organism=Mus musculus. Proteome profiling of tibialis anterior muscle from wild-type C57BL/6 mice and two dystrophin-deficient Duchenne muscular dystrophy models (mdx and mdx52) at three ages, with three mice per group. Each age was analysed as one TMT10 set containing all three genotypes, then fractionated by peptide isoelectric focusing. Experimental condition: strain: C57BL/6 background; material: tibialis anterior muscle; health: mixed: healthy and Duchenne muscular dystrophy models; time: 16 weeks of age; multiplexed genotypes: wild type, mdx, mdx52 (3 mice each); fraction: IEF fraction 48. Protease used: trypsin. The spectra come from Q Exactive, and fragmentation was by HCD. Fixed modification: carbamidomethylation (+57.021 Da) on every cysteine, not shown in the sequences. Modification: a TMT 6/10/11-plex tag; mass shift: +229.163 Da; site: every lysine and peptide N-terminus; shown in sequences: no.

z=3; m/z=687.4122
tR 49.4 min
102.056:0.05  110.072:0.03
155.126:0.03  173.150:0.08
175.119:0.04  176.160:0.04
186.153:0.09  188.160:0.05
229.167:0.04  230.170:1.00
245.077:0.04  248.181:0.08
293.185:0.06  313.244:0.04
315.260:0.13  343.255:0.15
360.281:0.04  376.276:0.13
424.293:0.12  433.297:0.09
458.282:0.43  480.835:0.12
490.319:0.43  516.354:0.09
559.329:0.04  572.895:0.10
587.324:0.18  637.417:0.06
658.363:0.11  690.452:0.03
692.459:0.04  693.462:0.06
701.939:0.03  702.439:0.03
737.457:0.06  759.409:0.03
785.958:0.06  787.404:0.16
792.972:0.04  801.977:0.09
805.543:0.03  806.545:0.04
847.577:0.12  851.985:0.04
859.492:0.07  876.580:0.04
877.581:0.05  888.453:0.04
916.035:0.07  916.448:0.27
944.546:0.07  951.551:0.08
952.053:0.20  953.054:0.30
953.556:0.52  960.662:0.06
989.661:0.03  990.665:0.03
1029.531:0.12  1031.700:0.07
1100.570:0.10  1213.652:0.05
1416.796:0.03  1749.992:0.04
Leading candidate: LDEAEQ(deam)LALKGGK - 0.50; LDEAEQ(deam)IALKGGK - 0.50
These differ only by I and L, which have the same mass.
Neutral mass: 2059.215 Da
Matched peaks for the first candidate:
102.056	imm. E
230.170	cleaved tag
245.077	int DE
315.260	a1
343.255	b1
376.276	y1
424.293	y4²⁺
433.297	y2
458.282	b2
480.835	y5²⁺
490.319	y3
516.354	y6²⁺
559.329	a3
572.895	y7²⁺
587.324	b3
637.417	y8²⁺
658.363	b4
701.939	y9²⁺
702.439	y9²⁺ isotope
737.457	y10²⁺
759.409	a5
785.958	b10²⁺
787.404	b5
792.972	y11-H2O²⁺
801.977	y11²⁺
847.577	y4
859.492	y12²⁺
888.453	a6
916.448	b6
960.662	y5
1029.531	b7
1031.700	y6
1100.570	b8
1213.652	b9